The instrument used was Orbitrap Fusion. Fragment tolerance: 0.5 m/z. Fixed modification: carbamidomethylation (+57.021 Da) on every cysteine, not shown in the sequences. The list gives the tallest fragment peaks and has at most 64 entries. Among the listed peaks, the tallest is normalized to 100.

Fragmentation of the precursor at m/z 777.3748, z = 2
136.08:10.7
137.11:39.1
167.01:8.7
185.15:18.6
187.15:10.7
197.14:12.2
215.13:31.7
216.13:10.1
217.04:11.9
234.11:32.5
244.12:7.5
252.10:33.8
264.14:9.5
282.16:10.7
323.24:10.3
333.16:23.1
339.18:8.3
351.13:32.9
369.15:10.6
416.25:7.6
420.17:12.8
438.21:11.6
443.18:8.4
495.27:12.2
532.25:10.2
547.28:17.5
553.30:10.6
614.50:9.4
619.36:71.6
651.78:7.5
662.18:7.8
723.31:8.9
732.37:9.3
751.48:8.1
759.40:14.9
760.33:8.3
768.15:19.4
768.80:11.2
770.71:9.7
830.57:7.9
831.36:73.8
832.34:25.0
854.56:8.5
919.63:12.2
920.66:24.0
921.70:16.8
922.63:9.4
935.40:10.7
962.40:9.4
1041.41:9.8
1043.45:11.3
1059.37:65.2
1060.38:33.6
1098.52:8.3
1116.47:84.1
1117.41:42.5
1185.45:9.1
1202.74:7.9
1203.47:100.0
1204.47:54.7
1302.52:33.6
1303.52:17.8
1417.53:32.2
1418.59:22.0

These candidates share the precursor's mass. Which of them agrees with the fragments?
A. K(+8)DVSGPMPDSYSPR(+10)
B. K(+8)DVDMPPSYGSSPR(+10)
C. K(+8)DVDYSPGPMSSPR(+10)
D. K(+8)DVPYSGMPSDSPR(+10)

Candidate A, K(+8)DVSGPMPDSYSPR(+10). Matched b and y ions by option: 21 for A, 12 for B, 12 for C and 11 for D.

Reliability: 0.99
Fragment assignments:
imm. Y: 136.08
y1-18: 167.01
y1: 185.15
b2-18: 234.11
b2: 252.10
y2-18: 264.14
y2: 282.16
a3: 323.24
b3-18: 333.16
b3: 351.13
y3: 369.15
y7^2: 416.25
b4-18: 420.17
b4: 438.21
b5: 495.27
y4: 532.25
y5: 619.36
y12^2: 651.78
b7: 723.31
prec-18^2: 768.15
y7: 831.36
y7 M+1: 832.34
b9: 935.40
y8: 962.40
y9-18: 1041.41
y9: 1059.37
y9 M+1: 1060.38
y10-18: 1098.52
y10: 1116.47
y10 M+1: 1117.41
b11: 1185.45
y11: 1203.47
y11 M+1: 1204.47
y12: 1302.52
y12 M+1: 1303.52
y13: 1417.53
y13 M+1: 1418.59